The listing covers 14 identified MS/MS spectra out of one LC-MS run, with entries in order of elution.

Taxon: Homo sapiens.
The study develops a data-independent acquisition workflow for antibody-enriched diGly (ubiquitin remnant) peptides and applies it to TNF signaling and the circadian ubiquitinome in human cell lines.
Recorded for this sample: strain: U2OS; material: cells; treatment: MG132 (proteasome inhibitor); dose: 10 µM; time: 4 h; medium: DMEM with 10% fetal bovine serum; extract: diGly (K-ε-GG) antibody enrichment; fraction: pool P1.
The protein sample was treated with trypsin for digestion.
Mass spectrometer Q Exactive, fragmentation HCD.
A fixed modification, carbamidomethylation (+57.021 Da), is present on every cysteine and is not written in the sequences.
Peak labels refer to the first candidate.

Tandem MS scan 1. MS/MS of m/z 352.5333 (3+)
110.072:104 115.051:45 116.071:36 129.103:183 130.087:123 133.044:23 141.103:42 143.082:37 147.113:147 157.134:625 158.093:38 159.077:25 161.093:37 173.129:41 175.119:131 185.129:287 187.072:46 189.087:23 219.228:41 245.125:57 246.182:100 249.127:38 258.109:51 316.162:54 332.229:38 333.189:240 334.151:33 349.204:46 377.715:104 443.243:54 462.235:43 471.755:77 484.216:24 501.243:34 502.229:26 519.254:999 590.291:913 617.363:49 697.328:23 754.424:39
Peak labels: [(110.072, "Imm-H"), (129.103, "y1-H2O"), (130.087, "y1-NH3"), (147.113, "y1"), (173.129, "a2"), (246.182, "y2"), (377.715, "y5++"), (471.755, "y7++"), (617.363, "y4"), (754.424, "y5")]
Rank 1: LSTHK[+114.0429]EVK
Chance of being right: 0.99
Modifications: a diglycine remnant of ubiquitin on K5 | Bond coverage: 5 of 7 | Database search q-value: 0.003 | Order taken from the database: S2-T3, K5-E6

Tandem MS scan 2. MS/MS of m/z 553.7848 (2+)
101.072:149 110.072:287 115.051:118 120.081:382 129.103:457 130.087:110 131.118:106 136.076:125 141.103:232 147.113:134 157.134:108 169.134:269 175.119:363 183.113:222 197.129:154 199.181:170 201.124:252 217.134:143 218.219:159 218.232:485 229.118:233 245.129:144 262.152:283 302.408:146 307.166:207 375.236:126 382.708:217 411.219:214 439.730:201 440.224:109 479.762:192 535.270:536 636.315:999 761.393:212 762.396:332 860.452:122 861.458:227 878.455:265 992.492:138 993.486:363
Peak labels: [(175.119, "y1"), (201.124, "a2"), (229.118, "b2"), (262.152, "y2"), (375.236, "y3"), (439.730, "y6++"), (535.270, "y4"), (636.315, "y5"), (878.455, "y6"), (993.486, "y7")]
Rank 1: LDK[+114.0429]TCISR
Chance of being right: 0.99
Modifications: a diglycine remnant of ubiquitin on K3 | Bond coverage: 7 of 7 | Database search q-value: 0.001 | Order taken from the database: none

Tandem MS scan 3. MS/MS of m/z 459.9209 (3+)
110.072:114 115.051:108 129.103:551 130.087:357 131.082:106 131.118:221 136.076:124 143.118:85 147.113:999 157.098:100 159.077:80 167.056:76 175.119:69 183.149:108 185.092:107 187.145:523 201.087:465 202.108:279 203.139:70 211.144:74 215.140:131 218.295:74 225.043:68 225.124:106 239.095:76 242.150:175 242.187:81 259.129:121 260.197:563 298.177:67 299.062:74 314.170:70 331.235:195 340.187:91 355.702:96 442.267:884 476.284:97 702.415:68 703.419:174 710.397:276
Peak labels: [(110.072, "Imm-H"), (129.103, "y1-H2O"), (130.087, "y1-NH3"), (147.113, "y1"), (225.124, "b2-NH3"), (242.150, "b2"), (298.177, "internal-SPL"), (340.187, "internal-PLE"), (355.702, "y5++"), (476.284, "y3"), (710.397, "y5")]
Rank 1: LQSPLEPHSK[+114.0429]K
Chance of being right: 0.90
Modifications: a diglycine remnant of ubiquitin on K10 | Bond coverage: 4 of 10 | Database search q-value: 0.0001 | Order taken from the database: L1-Q2, S3-E6, P7-H8, S9-K10

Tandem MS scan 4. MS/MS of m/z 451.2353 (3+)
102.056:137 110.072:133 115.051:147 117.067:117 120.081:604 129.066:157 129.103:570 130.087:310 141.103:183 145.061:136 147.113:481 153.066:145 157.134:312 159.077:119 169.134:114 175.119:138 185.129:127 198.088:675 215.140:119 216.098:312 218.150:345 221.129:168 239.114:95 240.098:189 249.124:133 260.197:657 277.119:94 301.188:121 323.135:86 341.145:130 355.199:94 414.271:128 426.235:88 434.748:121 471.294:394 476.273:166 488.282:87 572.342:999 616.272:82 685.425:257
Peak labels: [(102.056, "Imm-E"), (120.081, "Imm-F"), (129.103, "y1-H2O"), (130.087, "y1-NH3"), (147.113, "y1"), (239.114, "b2-H2O"), (240.098, "b2-NH3"), (260.197, "y2"), (341.145, "b3-NH3"), (476.273, "y4"), (616.272, "b5-H2O")]
Rank 1: QQTFEK[+114.0429]TDLK
Chance of being right: 0.90
Modifications: a diglycine remnant of ubiquitin on K6 | Bond coverage: 3 of 9 | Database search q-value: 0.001 | Order taken from the database: Q1-K6, T7-D8
Apparently also in the isolation window: GSAITGPVAK, 2+, precursor 450.76. Ions: b2 145.061, b3 216.098, y2 218.150, y4 414.271, y5 471.294, y6 572.342, y7 685.425

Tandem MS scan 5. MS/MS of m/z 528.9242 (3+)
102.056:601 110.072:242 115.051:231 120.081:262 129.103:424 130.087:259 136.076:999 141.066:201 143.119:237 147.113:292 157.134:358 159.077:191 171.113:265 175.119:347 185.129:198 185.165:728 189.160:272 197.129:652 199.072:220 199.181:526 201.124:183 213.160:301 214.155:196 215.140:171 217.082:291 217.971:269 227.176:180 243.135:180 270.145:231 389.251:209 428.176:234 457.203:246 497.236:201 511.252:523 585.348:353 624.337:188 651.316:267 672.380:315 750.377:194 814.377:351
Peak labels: [(102.056, "Imm-E"), (129.103, "y1-H2O"), (130.087, "y1-NH3"), (136.076, "Imm-Y"), (147.113, "y1"), (214.155, "a2"), (389.251, "y2"), (511.252, "b5-H2O"), (624.337, "b6-H2O"), (651.316, "y4"), (750.377, "y5-CH4SO"), (814.377, "y5")]
Rank 1: QLASELEYDM[+15.9949]K[+114.0429]K
Chance of being right: 0.90
Modifications: oxidation on M10 and a diglycine remnant of ubiquitin on K11 | Bond coverage: 4 of 11 | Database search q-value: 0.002 | Order taken from the database: Q1-E7, D9-M10

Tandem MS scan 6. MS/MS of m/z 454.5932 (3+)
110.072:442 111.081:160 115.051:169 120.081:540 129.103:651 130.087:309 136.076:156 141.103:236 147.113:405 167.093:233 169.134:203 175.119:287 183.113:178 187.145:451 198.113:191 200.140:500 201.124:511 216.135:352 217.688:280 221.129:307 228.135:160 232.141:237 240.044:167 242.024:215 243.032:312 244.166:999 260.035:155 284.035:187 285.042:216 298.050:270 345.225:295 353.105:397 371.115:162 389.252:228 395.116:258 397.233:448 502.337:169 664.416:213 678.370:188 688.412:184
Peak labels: [(129.103, "y1-H2O"), (130.087, "y1-NH3"), (147.113, "y1"), (200.140, "a2"), (228.135, "b2"), (678.370, "y6")]
Rank 1: NLTIK[+114.0429]TESTLK
Chance of being right: 0.90
Modifications: a diglycine remnant of ubiquitin on K5 | Bond coverage: 3 of 10 | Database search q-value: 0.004 | Order taken from the database: N1-L2, T3-K5, T6-L10

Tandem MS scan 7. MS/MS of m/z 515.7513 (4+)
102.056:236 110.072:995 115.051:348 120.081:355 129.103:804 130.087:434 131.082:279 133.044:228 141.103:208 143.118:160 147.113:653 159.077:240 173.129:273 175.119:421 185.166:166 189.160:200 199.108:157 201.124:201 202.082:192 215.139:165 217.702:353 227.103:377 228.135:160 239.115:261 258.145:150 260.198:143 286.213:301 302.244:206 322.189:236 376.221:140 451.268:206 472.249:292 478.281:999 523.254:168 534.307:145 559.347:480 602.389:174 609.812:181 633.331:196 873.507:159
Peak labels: [(102.056, "Imm-E"), (110.072, "Imm-H"), (129.103, "y1-H2O"), (130.087, "y1-NH3"), (147.113, "y1"), (258.145, "y2-NH3"), (376.221, "y3"), (523.254, "y4"), (609.812, "y9++")]
Rank 1: M[+15.9949]TEDHVLPELNK[+114.0429]M[+15.9949]TQK
Chance of being right: 0.90
Modifications: oxidation on M1, a diglycine remnant of ubiquitin on K12 and oxidation on M13 | Bond coverage: 4 of 15 | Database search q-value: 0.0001 | Order taken from the database: M1-L7, P8-K12, T14-Q15

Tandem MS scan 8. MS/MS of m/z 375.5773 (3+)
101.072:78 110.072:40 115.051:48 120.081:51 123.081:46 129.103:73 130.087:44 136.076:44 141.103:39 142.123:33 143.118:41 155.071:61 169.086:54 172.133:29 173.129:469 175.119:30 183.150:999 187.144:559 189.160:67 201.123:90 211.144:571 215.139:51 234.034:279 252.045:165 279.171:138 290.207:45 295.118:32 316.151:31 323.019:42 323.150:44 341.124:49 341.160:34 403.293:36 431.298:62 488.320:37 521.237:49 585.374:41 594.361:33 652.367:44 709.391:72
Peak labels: [(175.119, "y1"), (488.320, "y4"), (585.374, "y5")]
Rank 1: K[+114.0429]IIAPLVTR
Chance of being right: 0.90
Modifications: a diglycine remnant of ubiquitin on K1 | Bond coverage: 3 of 8 | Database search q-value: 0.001 | Order taken from the database: K1-A4, L6-T8

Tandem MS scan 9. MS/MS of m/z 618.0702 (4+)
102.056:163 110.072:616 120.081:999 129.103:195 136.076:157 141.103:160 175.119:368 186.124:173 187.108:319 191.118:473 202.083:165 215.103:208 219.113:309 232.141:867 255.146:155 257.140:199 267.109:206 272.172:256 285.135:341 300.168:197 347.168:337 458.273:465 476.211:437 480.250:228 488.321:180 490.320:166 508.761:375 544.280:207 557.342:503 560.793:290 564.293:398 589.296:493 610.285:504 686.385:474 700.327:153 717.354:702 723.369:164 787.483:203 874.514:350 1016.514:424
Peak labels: [(102.056, "Imm-E"), (110.072, "Imm-H"), (175.119, "y1"), (267.109, "b2"), (488.321, "y4"), (610.285, "b5"), (723.369, "b6"), (787.483, "y6"), (874.514, "y7")]
Rank 1: HELTEISNVDVETQSGK[+114.0429]TVIR
Chance of being right: 0.90
Modifications: a diglycine remnant of ubiquitin on K17 | Bond coverage: 7 of 20 | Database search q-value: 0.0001 | Order taken from the database: H1-E2, L3-E5, S7-Q14, G16-K17, T18-I20

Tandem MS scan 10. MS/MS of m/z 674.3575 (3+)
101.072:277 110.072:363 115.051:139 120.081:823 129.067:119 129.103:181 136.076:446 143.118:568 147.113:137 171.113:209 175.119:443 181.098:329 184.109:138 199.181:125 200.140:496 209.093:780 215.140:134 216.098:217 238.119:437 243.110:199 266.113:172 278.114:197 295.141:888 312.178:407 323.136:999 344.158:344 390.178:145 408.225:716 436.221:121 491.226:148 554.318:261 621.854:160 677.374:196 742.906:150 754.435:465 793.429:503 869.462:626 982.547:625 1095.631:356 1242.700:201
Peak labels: [(101.072, "Imm-Q"), (110.072, "Imm-H"), (115.051, "internal-GG"), (120.081, "Imm-F"), (143.118, "internal-GI-CO"), (171.113, "internal-GI"), (175.119, "y1"), (181.098, "a2"), (209.093, "b2"), (215.140, "internal-IT"), (216.098, "internal-TN"), (238.119, "a3"), (243.110, "internal-NQ"), (266.113, "b3"), (295.141, "a4"), (312.178, "y2"), (323.136, "b4"), (344.158, "internal-TNQ"), (390.178, "internal-NQF"), (408.225, "a5"), (436.221, "b5"), (491.226, "internal-TNQF"), (554.318, "y3"), (621.854, "y9++"), (677.374, "y10-NH3++"), (742.906, "y11++"), (754.435, "y5"), (793.429, "y12++"), (869.462, "y6"), (982.547, "y7"), (1095.631, "y8"), (1242.700, "y9")]
Rank 1: [-17.0265]-QPGGITNQFLLDSLK[+114.0429]HR
Chance of being right: 0.99
Modifications: cyclisation to pyroglutamate on the N-terminus and a diglycine remnant of ubiquitin on K15 | Bond coverage: 13 of 16 | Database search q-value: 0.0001 | Order taken from the database: Q1-P2, N7-Q8, S13-L14

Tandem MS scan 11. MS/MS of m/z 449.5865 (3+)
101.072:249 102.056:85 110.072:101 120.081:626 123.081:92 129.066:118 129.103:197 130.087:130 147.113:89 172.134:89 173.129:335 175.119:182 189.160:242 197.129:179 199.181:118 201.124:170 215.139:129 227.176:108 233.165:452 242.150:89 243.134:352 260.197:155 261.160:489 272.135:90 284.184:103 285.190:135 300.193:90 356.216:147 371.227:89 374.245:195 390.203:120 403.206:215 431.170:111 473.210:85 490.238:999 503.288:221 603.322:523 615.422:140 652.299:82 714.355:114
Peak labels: [(101.072, "Imm-Q"), (102.056, "Imm-E"), (120.081, "Imm-F"), (173.129, "internal-IS-CO"), (175.119, "y1"), (199.181, "internal-LL-CO"), (201.124, "internal-IS"), (215.139, "internal-LE-CO"), (227.176, "internal-LL"), (233.165, "a2"), (242.150, "internal-LQ"), (243.134, "internal-LE"), (261.160, "b2"), (272.135, "y2-NH3"), (356.216, "internal-LLE"), (374.245, "b3"), (403.206, "y3"), (473.210, "y4-NH3"), (490.238, "y4"), (503.288, "b4"), (603.322, "y5"), (714.355, "y6-NH3")]
Rank 1: FLLELQISNNR
Chance of being right: 0.99
Modifications: none | Bond coverage: 7 of 10 | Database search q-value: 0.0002 | Order taken from the database: F1-L2, L5-Q6

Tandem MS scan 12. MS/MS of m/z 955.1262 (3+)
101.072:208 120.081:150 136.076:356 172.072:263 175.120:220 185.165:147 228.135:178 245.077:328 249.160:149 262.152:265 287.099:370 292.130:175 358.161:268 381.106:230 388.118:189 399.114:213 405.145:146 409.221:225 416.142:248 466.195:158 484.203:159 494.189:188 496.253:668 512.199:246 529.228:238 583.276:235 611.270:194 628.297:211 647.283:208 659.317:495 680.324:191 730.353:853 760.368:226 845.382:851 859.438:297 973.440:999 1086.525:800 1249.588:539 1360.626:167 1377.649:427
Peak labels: [(101.072, "Imm-Q"), (120.081, "Imm-F"), (136.076, "Imm-Y"), (172.072, "b2"), (175.120, "y1"), (228.135, "internal-VQ"), (245.077, "internal-DE"), (262.152, "y2"), (287.099, "b3"), (292.130, "internal-QY"), (358.161, "internal-DEL"), (399.114, "b4-NH3"), (405.145, "internal-QEM[+15.9949]"), (409.221, "y3"), (416.142, "b4"), (496.253, "y4"), (512.199, "b5-NH3"), (529.228, "b5"), (611.270, "b6-NH3"), (628.297, "b6"), (647.283, "internal-K[+114.0429]QEM[+15.9949]"), (659.317, "y5"), (680.324, "y11-H2O++"), (730.353, "y6"), (845.382, "y7"), (973.440, "y8"), (1086.525, "y9"), (1249.588, "y10"), (1360.626, "y11-NH3"), (1377.649, "y11")]
Rank 1: GNDELVK[+114.0429]QEM[+15.9949]LVQYLQDAYSFSR
Chance of being right: 0.99
Modifications: a diglycine remnant of ubiquitin on K7 and oxidation on M10 | Bond coverage: 16 of 22 | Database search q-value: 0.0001 | Order taken from the database: G1-N2, K7-V12

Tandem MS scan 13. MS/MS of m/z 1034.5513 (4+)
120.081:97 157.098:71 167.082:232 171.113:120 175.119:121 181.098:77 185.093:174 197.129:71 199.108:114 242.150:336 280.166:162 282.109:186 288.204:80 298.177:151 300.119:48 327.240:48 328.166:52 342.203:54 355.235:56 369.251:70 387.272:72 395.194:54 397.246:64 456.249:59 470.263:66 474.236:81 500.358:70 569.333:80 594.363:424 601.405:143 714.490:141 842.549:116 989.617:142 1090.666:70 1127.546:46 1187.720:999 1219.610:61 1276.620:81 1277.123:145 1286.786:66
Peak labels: [(120.081, "Imm-F"), (157.098, "internal-VG"), (167.082, "internal-PS-H2O"), (171.113, "internal-PT-CO"), (175.119, "y1"), (181.098, "internal-PT-H2O"), (185.093, "internal-PS"), (197.129, "internal-VP"), (199.108, "internal-PT"), (242.150, "b3"), (280.166, "internal-PSL-H2O"), (282.109, "internal-DPS-H2O"), (288.204, "y2"), (298.177, "internal-PSL"), (300.119, "internal-DPS"), (327.240, "a4"), (342.203, "internal-LLD"), (355.235, "b4"), (387.272, "y3"), (397.246, "internal-PSLV"), (470.263, "b5"), (474.236, "internal-PTFQ"), (500.358, "y4"), (569.333, "b6"), (594.363, "y10++"), (601.405, "y5"), (714.490, "y6"), (842.549, "y7"), (989.617, "y8"), (1090.666, "y9"), (1187.720, "y10"), (1276.620, "b23++"), (1277.123, "b23++ iso1"), (1286.786, "y11")]
Rank 1: GALLDVCVEQGK[+114.0429]SCHSVGQLALDPSLVPTFQLTLVLR
Chance of being right: 0.90
Modifications: a diglycine remnant of ubiquitin on K12 | Bond coverage: 16 of 36 | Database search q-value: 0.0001 | Order taken from the database: G1-L3, C7-D23, P24-L26

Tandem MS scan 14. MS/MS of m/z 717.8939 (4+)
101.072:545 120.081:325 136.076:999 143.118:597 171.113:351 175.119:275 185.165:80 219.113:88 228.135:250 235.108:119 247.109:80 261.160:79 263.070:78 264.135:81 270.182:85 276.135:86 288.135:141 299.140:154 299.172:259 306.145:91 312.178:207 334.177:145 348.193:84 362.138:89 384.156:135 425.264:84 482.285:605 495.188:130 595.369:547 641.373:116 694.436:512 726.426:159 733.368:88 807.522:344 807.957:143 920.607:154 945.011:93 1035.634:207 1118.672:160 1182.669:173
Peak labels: [(101.072, "Imm-Q"), (120.081, "Imm-F"), (136.076, "Imm-Y"), (143.118, "a2"), (171.113, "b2"), (175.119, "y1"), (219.113, "internal-FA"), (228.135, "internal-VQ"), (235.108, "internal-SF"), (261.160, "internal-FI"), (263.070, "internal-M[+15.9949]D"), (270.182, "internal-GLV"), (276.135, "internal-QF"), (288.135, "internal-FAS-H2O"), (299.172, "b3"), (306.145, "internal-FAS"), (312.178, "y2"), (334.177, "internal-YGL"), (348.193, "internal-SFI"), (362.138, "internal-VM[+15.9949]D"), (384.156, "internal-YYG"), (425.264, "y3"), (482.285, "y4"), (595.369, "y5"), (641.373, "y11++"), (694.436, "y6"), (726.426, "y13++"), (733.368, "b7-H2O"), (807.522, "y7"), (807.957, "y14++"), (920.607, "y8"), (945.011, "y16-NH3++"), (1035.634, "y9"), (1118.672, "y10-CH4SO"), (1182.669, "y10")]
Rank 1: GLQFASFIVQYYGLVM[+15.9949]DLLVLGLHR
Chance of being right: 0.99
Modifications: oxidation on M16 | Bond coverage: 15 of 24 | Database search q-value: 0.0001 | Order taken from the database: G1-L2, F4-Y11, G13-L14